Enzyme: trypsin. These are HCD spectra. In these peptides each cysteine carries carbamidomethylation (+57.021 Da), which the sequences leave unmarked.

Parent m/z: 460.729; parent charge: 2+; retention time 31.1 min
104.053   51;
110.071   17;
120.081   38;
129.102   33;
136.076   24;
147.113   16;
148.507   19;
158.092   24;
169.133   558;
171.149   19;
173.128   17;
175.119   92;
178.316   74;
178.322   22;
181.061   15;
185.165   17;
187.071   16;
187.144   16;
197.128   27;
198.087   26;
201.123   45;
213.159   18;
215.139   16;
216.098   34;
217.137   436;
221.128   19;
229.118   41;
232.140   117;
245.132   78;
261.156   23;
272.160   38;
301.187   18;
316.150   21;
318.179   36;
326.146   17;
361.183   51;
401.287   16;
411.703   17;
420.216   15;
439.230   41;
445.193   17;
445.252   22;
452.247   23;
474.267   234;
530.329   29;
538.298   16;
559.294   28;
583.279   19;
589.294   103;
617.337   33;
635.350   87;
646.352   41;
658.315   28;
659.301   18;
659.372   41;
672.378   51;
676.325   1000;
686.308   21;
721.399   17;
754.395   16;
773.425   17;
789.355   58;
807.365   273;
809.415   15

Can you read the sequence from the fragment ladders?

With m/z 460.729 and charge 2+, the precursor has a neutral mass of 919.443 Da.

In the y series, reading runs from the C-terminus and begins at water plus a proton (19.018):
y1 175.119: +156.101 = R
y2 232.140: +57.021 = G
y3 361.183: +129.043 = E
y4 474.267: +113.084 = L/I
y5 589.294: +115.027 = D
y6 676.325: +87.031 = S
y7 807.365: +131.040 = M
Subtract the last y ion from the whole peptide (MH+): 113.09 = L/I

The peptide matched here is LMSDLEGR; its mass is calculated as 919.443 Da. The mass differences alone cannot distinguish L from I.

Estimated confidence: 99%
Marked peaks:
* 104.053 = M immonium
* 158.092 = y1-NH3
* 175.119 = y1
* 187.071 = internal EG
* 201.123 = internal DL-CO
* 217.137 = a2
* 229.118 = internal DL
* 232.140 = y2
* 245.132 = b2
* 316.150 = internal SDL
* 361.183 = y3
* 445.193 = internal SDLE
* 474.267 = y4
* 589.294 = y5
* 658.315 = y6-H2O
* 659.301 = y6-NH3
* 676.325 = y6
* 789.355 = y7-H2O
* 807.365 = y7